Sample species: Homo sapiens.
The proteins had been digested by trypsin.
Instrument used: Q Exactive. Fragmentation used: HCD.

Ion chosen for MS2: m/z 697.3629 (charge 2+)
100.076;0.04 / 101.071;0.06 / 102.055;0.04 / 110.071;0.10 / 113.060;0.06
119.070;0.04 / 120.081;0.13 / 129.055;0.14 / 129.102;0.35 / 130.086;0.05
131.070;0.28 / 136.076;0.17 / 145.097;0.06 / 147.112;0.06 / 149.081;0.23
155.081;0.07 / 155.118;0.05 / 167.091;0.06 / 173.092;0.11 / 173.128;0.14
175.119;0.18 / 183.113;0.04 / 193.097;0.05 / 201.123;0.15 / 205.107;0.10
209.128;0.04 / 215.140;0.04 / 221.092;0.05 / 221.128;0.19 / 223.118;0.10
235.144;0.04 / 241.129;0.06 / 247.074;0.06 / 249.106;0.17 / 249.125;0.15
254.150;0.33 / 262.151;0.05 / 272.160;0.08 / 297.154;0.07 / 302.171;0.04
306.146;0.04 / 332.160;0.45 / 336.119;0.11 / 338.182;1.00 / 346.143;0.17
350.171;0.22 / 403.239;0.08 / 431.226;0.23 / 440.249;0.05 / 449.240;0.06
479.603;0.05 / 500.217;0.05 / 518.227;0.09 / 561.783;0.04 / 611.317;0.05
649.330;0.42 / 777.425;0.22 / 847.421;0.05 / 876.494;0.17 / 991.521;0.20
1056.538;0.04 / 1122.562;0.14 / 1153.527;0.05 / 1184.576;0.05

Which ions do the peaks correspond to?
175.119 y1+ +R
338.182 y2+ +Y
649.330 y5+ +PVD
777.425 y6+ +K
876.494 y7+ +V
991.521 y8+ +D
1122.562 y9+ +M
561.783 y9++
611.317 y10++ +V
173.092 b2+ +AT
272.160 b3+ +V
518.227 b5+ +MD
1056.538 b10+
155.081 b2-H2O+
254.150 b3-H2O+
500.217 b5-H2O+
145.097 a2+
173.128 int TV-CO
183.113 int TV-H2O
201.123 int TV
247.074 int MD
346.143 int VMD
440.249 int DVKP
136.076 Imm-Y

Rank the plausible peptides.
{"ATVMDVKPVDYR": 0.99}

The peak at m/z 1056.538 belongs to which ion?
The ion b10+ accounts for m/z 1056.538: the first 10 residues (ATVMDVKPVD), charge 1+.